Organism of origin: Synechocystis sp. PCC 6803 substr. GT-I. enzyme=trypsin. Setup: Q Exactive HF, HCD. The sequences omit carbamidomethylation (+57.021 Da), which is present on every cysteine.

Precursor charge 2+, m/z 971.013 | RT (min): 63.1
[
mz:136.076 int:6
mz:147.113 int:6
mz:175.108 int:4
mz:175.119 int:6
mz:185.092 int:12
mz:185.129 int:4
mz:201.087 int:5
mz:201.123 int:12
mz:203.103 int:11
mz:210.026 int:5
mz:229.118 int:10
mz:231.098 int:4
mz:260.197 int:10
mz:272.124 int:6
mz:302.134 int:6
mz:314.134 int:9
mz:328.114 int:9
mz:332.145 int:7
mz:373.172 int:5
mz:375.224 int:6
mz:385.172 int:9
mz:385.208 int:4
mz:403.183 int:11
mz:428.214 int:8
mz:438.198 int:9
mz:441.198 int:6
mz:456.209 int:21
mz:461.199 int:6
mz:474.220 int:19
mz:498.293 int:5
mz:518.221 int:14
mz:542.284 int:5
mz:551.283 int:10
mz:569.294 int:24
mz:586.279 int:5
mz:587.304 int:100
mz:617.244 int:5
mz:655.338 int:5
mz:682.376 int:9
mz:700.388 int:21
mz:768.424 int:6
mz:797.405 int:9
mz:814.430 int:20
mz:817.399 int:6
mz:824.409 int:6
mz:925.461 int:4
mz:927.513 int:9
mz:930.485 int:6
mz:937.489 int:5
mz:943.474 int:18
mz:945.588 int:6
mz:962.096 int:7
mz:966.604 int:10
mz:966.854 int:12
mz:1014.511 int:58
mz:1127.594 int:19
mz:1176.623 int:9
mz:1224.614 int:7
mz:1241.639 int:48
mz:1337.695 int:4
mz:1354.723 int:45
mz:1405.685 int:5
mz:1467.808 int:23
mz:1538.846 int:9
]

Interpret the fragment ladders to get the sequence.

The precursor ion at m/z 971.013 carries charge 2+, so its neutral mass is 1940.011 Da.

Stepping through the y ions from the C-terminus, beginning from water plus a proton (19.018):
y1 147.113: +128.095 = K
y2 260.197: +113.084 = L/I
y3 375.224: +115.027 = D
y? 943.474: +568.250 = a gap, not read here
y? 1014.511: +71.037 = A
y? 1467.808: +453.297 = a gap, not read here
y? 1538.846: +71.038 = A
Mass difference, last y ion to MH+: 402.17 = a gap, not read here

b series read N-terminus first; origin at a proton (1.007):
b2 203.103: +202.096 = maybe A + M, or T + T; order not shown
b3 332.145: +129.042 = E
b4 403.183: +71.038 = A
b5 474.220: +71.037 = A
b6 587.304: +113.084 = L/I
b7 700.388: +113.084 = L/I
b8 814.430: +114.042 = N
b9 927.513: +113.083 = L/I
b11 1127.594: +200.081 = maybe A + E; order not shown
b12 1241.639: +114.045 = N
b13 1354.723: +113.084 = L/I

The complement of y 943.474 lies 129.04 from b 1127.594: E
The complement of y 375.224 lies 212.08 from b 1354.723: maybe D + P; order not shown

Combined: [202.096]EAALLNLAENL[212.08]DLK. These steps give only the mass of each gap. Each L may be isoleucine.

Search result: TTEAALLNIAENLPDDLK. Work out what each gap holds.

The gap of 202.096 is TT, calculated 202.095.
The gap of 212.08 is PD, calculated 212.080.
Peptide mass: 1940.010 Da (calculated).

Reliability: very high
Peaks accounted for: 587.304: b6, 1014.511: y9, 1241.639: b12, 1354.723: b13, 569.294: b6-H2O, 1467.808: y13, 700.388: b7, 456.209: b5-H2O, 814.430: b8, 474.220: b5, 1127.594: b11, 943.474: y8, 201.123: int(DL-CO), 185.092: b2-H2O, 203.103: b2, 403.183: b4, 260.197: y2, 229.118: int(DL), 328.114: int(PDD), 314.134: b3-H2O, 797.405: b8-NH3, 385.172: b4-H2O, 927.513: b9, 1538.846: y14, 682.376: b7-H2O, 428.214: int(NIAE), 1224.614: b12-NH3, 332.145: b3, 302.134: int(TEA), 272.124: int(EAA), 441.198: int(LPDD), 375.224: y3, 147.113: y1, 373.172: int(TEAA), 201.087: int(EA), 231.098: int(TE), 1337.695: b13-NH3, 175.108: a2, 185.129: int(AL), 925.461: y8-H2O, 385.208: int(EAAL)